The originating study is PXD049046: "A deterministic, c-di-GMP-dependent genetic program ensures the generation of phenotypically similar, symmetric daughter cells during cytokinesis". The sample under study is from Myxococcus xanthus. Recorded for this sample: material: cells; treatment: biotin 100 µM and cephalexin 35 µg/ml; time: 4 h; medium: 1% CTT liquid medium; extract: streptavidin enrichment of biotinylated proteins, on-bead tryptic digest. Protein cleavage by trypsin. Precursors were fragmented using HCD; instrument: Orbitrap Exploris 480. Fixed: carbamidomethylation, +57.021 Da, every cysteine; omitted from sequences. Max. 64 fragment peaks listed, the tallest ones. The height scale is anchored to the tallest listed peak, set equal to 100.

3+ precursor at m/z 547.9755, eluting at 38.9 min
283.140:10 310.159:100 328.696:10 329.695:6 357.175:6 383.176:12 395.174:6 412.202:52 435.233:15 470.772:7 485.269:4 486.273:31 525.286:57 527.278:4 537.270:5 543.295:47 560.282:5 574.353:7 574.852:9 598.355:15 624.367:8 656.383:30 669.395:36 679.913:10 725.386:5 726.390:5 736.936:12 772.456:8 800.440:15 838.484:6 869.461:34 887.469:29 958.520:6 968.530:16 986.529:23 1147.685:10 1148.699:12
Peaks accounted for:
| m/z | ion |
|---|---|
| 486.273 | y2 +K(+226.08)I |
| 543.295 | y3 +G |
| 656.383 | y4 +I |
| 328.696 | y4^2 |
| 485.269 | b4 |
| 598.355 | b5 +I |
| 669.395 | b6 +A |
| 800.440 | b7 +M |
| 887.469 | b8 +S |
| 986.529 | b9 +V |
| 525.286 | y3-18 |
| 869.461 | b8-18 |
| 435.233 | b8-18^2 |
| 968.530 | b9-18 |
| 357.175 | int LNE |
| 412.202 | int GK(+226.08) |
Proposed peptide: KLNEIAMSVIGK(+226.08)I
Posterior probability: 0.90
Modifications: biotinylation on K12 | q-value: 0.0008 | Protein: Uncharacterized protein (BHS09_11790, A0A4Y6BMN2) | Position in protein: 62-74 | Species: Myxococcus xanthus | Residues whose order the peaks leave open: K1-E4, K12-I13